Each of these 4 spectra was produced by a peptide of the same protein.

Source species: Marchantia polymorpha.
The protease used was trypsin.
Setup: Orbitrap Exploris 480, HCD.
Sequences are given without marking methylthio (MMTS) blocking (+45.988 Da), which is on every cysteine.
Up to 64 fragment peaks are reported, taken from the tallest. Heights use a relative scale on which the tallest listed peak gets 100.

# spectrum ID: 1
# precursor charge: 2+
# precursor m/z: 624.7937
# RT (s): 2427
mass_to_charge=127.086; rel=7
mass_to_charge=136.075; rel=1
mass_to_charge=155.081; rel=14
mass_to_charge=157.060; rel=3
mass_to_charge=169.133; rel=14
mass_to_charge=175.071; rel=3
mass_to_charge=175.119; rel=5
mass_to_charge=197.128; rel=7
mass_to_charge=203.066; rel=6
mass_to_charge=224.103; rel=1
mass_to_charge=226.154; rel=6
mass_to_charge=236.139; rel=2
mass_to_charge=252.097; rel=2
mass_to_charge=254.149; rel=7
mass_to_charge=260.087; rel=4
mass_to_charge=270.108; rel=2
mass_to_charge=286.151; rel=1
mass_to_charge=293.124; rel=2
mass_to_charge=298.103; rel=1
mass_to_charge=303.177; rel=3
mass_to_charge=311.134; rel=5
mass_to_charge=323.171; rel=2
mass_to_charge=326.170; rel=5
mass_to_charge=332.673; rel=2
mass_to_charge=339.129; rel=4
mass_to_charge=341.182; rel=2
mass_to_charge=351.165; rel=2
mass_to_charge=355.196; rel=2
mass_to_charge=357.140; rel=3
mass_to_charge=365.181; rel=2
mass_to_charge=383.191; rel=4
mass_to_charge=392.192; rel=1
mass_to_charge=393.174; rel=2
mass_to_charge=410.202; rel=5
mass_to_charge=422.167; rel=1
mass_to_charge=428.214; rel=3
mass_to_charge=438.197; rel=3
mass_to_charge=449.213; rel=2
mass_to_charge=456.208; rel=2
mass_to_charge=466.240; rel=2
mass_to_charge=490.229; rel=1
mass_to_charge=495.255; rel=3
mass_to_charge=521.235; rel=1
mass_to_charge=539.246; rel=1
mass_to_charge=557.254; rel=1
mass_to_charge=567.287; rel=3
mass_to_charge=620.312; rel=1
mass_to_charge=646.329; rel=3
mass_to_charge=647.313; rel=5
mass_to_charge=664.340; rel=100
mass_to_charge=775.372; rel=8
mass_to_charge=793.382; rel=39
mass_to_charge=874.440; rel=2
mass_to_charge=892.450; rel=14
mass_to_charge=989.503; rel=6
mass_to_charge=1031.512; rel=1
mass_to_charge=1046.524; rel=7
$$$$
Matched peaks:
y1 +R	175.119
y2 +Q	303.177
y3 +Y	466.240
y4 +T	567.287
y5 +P	664.340
y5++	332.673
y6 +E	793.382
y7 +V	892.450
y8 +P	989.503
y8++	495.255
y9 +G	1046.524
b2 +SD	203.066
b3 +G	260.087
b4 +P	357.140
b5 +V	456.208
y2-NH3	286.151
y3-NH3	449.213
y5-H2O	646.329
y5-NH3	647.313
y6-H2O	775.372
y7-H2O	874.440
b4-H2O	339.129
b5-H2O	438.197
a2	175.071
a5	428.214
internal GP-CO	127.086
internal GP	155.081
internal PV-CO	169.133
internal PV	197.128
internal GPV	254.149
internal DGP	270.108
internal PVE	326.170
internal GPVE	383.191
internal TYQ	393.174
internal PTYQ	490.229
imm. Y	136.075
Ranking: {"SDGPVEPTYQR": "99%"}

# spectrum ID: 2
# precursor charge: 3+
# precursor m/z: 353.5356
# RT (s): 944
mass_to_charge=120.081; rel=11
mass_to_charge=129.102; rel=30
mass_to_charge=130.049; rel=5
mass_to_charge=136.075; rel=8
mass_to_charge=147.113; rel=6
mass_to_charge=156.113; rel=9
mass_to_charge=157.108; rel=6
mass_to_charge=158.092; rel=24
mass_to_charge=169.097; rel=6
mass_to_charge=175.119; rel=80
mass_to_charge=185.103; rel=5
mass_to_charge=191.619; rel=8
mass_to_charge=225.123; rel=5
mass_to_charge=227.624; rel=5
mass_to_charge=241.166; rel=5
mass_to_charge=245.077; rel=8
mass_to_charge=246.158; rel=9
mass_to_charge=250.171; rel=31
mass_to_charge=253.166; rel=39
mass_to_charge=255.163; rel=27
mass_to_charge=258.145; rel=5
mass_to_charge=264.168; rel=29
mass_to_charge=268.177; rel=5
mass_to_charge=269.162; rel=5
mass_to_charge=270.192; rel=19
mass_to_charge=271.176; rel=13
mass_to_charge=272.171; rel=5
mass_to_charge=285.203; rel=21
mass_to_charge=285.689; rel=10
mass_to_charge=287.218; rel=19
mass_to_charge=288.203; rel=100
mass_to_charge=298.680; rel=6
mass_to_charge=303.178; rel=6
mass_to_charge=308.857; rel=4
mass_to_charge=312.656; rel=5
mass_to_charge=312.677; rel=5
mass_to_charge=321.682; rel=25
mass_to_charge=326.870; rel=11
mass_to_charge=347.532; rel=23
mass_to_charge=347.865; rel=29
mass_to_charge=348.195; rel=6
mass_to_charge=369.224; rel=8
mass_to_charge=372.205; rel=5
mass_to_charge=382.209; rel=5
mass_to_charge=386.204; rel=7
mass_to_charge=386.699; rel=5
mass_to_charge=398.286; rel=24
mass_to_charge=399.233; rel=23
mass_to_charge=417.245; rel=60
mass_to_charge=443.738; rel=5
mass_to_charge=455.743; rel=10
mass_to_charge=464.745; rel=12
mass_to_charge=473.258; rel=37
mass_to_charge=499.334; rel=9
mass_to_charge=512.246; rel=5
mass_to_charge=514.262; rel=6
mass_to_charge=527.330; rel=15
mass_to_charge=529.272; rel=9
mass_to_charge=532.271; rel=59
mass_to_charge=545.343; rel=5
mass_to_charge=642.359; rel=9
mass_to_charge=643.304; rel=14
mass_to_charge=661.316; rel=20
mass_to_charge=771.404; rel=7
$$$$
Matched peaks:
y1 +R	175.119
y2 +L	288.203
y3 +E	417.245
y4 +D	532.271
y5 +E	661.316
y7++ +RK	473.258
b2 +LR	270.192
b3 +K	398.286
b4 +E	527.330
b4++	264.168
b5 +D	642.359
b5++	321.682
b6 +E	771.404
b6++	386.204
y1-H2O	157.108
y1-NH3	158.092
y2-NH3	271.176
y3-H2O	399.233
y4-H2O	514.262
y5-H2O	643.304
y6-NH3++	386.699
y7-NH3++	464.745
b2-NH3	253.166
b4-H2O++	255.163
b5-H2O++	312.677
a4	499.334
parent-H2O+++	347.532
parent-NH3+++	347.865
internal ED	245.077
internal KE	258.145
internal RK	285.203
internal RKED	529.272
Ranking: {"LRKEDELR": "99%"}

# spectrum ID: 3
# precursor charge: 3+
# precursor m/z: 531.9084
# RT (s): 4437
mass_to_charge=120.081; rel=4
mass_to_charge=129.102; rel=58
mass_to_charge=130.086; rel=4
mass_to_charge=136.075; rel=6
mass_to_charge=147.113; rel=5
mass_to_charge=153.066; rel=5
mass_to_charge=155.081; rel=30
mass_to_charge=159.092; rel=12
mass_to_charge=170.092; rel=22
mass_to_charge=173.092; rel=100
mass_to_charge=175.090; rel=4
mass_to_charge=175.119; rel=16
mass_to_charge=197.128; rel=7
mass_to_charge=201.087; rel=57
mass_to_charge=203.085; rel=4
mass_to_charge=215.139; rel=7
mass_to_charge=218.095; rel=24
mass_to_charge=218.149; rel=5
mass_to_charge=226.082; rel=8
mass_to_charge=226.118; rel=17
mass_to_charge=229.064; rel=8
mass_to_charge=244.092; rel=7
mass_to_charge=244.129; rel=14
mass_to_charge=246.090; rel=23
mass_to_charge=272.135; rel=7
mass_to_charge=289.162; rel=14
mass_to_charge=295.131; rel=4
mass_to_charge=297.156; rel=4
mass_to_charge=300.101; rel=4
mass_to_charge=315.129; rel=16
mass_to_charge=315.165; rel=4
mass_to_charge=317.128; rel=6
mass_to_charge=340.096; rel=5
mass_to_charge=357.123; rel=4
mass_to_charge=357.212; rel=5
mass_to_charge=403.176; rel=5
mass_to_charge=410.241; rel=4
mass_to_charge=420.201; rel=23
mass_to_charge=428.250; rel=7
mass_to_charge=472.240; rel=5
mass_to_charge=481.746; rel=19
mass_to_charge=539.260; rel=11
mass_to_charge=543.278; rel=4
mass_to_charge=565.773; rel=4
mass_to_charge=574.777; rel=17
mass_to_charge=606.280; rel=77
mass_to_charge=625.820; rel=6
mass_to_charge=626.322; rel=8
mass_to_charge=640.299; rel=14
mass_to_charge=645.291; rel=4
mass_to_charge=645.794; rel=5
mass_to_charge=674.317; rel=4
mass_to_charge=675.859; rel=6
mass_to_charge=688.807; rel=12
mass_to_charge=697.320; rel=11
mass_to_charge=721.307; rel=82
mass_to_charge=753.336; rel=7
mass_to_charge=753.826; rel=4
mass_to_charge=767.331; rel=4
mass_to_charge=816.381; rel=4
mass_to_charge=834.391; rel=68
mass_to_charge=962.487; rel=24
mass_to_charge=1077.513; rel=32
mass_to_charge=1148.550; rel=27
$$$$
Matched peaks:
y1 +R	175.119
y2 +N	289.162
y3 +M	420.201
y4 +W	606.280
y5 +D	721.307
y6 +L	834.391
y7 +K	962.487
y7++	481.746
y8 +D	1077.513
y8++	539.260
y9 +A	1148.550
y9++	574.777
y10++ +M	640.299
y11++ +N	697.320
b2 +AE	201.087
b3 +N	315.129
y2-NH3	272.135
y3-NH3	403.176
y4-NH3++	295.131
y6-H2O	816.381
y9-H2O++	565.773
y11-NH3++	688.807
a2	173.092
internal MA-CO	175.090
internal MA	203.085
internal NM-CO	218.095
internal EN-H2O	226.082
internal EN	244.092
internal DK	244.129
internal NM	246.090
internal ADK	315.165
internal NMA	317.128
internal DKL	357.212
internal ADKL	428.250
internal DKLD	472.240
imm. W	159.092
Ranking: {"AENMADKLDWMNR": "99%"}

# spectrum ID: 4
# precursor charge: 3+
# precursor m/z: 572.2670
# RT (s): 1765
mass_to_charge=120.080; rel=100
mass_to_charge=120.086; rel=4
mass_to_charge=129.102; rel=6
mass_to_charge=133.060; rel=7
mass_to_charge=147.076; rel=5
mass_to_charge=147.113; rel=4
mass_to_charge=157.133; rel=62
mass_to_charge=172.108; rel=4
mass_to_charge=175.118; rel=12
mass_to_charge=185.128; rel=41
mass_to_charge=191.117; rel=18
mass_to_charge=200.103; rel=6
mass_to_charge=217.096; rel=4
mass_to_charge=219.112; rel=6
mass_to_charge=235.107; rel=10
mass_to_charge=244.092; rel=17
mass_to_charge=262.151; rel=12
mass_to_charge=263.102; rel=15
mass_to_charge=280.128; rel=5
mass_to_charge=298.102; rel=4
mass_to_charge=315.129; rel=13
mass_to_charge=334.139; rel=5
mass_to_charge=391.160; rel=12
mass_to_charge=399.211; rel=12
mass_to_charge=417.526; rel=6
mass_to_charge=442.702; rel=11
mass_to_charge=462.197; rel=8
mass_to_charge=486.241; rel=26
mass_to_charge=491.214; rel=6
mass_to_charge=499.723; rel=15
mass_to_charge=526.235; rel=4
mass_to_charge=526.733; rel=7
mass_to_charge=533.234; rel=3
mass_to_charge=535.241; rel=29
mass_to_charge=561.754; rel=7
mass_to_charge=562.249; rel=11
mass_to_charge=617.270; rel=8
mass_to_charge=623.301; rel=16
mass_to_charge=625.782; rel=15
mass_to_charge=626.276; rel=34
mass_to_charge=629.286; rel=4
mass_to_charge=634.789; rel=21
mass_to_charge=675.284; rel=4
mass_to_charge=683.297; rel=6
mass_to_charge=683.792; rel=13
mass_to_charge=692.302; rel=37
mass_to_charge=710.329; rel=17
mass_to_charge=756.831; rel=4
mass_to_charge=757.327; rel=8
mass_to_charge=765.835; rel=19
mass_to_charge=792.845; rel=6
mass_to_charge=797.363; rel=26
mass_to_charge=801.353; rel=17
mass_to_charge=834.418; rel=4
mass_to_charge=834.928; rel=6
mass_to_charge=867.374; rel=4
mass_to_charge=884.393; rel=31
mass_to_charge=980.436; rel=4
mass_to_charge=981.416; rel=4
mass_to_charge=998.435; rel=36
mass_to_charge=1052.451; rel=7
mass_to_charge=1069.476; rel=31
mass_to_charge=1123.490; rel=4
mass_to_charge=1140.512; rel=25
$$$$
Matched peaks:
y1 +R	175.118
y2 +S	262.151
y3 +H	399.211
y4 +S	486.241
y5 +H	623.301
y6 +S	710.329
y7 +S	797.363
y8 +S	884.393
y8++	442.702
y9 +N	998.435
y9++	499.723
y10 +A	1069.476
y10++	535.241
y11 +A	1140.512
y12++ +Q	634.789
y13++ +D	692.302
y14++ +F	765.835
y15++ +A	801.353
b2 +LA	185.128
y8-NH3	867.374
y9-H2O	980.436
y9-NH3	981.416
y9-NH3++	491.214
y10-NH3	1052.451
y10-H2O++	526.235
y10-NH3++	526.733
y11-NH3	1123.490
y11-H2O++	561.754
y11-NH3++	562.249
y12-H2O++	625.782
y12-NH3++	626.276
y13-H2O++	683.297
y13-NH3++	683.792
y14-H2O++	756.831
y14-NH3++	757.327
y15-NH3++	792.845
b6-NH3	629.286
a2	157.133
internal QA-CO	172.108
internal AF-CO	191.117
internal QA	200.103
internal AF	219.112
internal FD-CO	235.107
internal DQ	244.092
internal FD	263.102
internal DQA	315.129
internal AFD	334.139
internal FDQ	391.160
internal AFDQ	462.197
imm. F	120.080
Ranking: {"LAFDQAANSSSHSHSR": "99%"}

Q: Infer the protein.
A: dynamin GTPase (AXG93_1838s1110, A0A176WGT2).

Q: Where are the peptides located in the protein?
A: LRKEDELR (508-515), AENMADKLDWMNR (691-703), SDGPVEPTYQR (747-757), LAFDQAANSSSHSHSR (885-900).

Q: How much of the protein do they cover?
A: Coverage: 48 of 955 residues, 5%.